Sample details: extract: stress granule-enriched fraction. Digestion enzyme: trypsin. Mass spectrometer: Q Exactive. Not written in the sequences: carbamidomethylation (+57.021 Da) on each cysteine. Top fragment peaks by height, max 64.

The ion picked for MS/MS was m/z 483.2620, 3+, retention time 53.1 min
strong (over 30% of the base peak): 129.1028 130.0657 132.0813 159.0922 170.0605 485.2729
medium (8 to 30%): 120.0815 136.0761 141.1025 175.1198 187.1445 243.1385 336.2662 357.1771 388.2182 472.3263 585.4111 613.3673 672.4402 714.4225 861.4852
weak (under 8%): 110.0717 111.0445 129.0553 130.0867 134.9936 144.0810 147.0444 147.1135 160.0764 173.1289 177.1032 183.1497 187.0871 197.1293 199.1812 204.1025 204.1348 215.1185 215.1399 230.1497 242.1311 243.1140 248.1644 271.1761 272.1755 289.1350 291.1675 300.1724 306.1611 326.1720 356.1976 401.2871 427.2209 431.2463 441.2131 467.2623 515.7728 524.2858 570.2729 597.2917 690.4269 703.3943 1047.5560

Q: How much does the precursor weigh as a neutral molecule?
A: Using (m/z − 1.00728) × 3, the mass is 1446.764 Da.

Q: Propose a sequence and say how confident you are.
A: WTLWFTKPPSGK
Probability correct: 0.99

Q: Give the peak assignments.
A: 147.1135 -> y1+ +K, 204.1348 -> y2+ +G, 291.1675 -> y3+ +S, 388.2182 -> y4+ +P, 485.2729 -> y5+ +P, 243.1385 -> y5++, 613.3673 -> y6+ +K, 714.4225 -> y7+ +T, 861.4852 -> y8+ +F, 431.2463 -> y8++, 1047.5560 -> y9+ +W, 524.2858 -> y9++, 129.1028 -> y1-H2O+, 130.0867 -> y1-NH3+, 467.2623 -> y5-H2O+, 515.7728 -> y9-NH3++, 187.1445 -> int TL-CO, 197.1293 -> int TL-H2O, 215.1399 -> int TL, 230.1497 -> int TK, 272.1755 -> int LW-CO, 300.1724 -> int LW, 120.0815 -> F immonium, 159.0922 -> W immonium